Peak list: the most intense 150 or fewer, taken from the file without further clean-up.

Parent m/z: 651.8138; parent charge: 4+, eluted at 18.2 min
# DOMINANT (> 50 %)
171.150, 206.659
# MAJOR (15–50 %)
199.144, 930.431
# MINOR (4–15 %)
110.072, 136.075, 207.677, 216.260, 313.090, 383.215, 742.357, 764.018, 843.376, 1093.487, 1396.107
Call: VVVGTHQGKPYSEEYSTTEEHAR
Match confidence: 60%
Peak assignments: 110.072 (Imm-H); 136.075 (Imm-Y); 171.150 (a2); 199.144 (b2); 383.215 (y3); 742.357 (y6); 930.431 (y8); 1093.487 (y9)

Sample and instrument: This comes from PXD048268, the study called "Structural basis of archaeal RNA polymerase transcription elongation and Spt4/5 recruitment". The material is from Pyrococcus furiosus. Sample conditions: strain: HisOnly; material: His-tag affinity eluate from cell lysate; genotype: plasmid expressing 6xHis-tag only; treatment: pulldown bait: His-tag only (control); time: 12 hours growth; medium: half-strength SME with yeast extract, peptone, pyruvate; setting: 95 °C, anaerobic. Digestion protease: trypsin. Run on Q Exactive HF.